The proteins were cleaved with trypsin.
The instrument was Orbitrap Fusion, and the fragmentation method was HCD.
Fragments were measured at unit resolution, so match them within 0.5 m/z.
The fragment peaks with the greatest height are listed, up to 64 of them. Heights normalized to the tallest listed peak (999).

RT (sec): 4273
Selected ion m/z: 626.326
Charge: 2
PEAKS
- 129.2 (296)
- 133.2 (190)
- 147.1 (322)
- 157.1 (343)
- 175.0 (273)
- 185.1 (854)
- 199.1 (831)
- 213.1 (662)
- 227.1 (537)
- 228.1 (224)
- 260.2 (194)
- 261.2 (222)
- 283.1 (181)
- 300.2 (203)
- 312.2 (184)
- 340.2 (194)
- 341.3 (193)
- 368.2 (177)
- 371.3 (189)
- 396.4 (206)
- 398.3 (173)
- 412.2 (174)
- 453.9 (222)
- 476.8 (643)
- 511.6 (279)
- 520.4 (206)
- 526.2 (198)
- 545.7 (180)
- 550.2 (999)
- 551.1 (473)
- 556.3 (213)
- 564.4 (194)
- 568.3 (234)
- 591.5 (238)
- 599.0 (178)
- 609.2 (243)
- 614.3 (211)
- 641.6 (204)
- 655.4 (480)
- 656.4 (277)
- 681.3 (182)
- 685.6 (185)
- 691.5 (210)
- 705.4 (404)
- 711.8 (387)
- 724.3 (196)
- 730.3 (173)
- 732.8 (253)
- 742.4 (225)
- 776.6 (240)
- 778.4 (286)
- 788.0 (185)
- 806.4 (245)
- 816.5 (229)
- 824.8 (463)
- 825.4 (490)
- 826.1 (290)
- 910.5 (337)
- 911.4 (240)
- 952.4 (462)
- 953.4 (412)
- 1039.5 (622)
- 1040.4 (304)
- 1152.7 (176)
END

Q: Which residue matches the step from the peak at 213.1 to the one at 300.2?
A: Difference 87.1, in line with serine (S) (residue mass 87.0).

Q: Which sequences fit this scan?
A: VLSPLWDMYK (99%)

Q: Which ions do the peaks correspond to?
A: y1-H2O 129.2 | y1 147.1 | a2 185.1 | b2 213.1 | b3 300.2 | y7++ 476.8 | y8++ 520.4 | y4 556.3 | y5-H2O 724.3 | y5 742.4 | y7 952.4 | y8 1039.5 | y8 isotope 1040.4 | y9 1152.7

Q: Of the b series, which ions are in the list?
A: b2 and b3.

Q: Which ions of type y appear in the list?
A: y1, y4, y5, y7, y8 and y9.

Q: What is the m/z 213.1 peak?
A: At m/z 213.1: b2, corresponding to the first 2 residues (VL), charge 1+.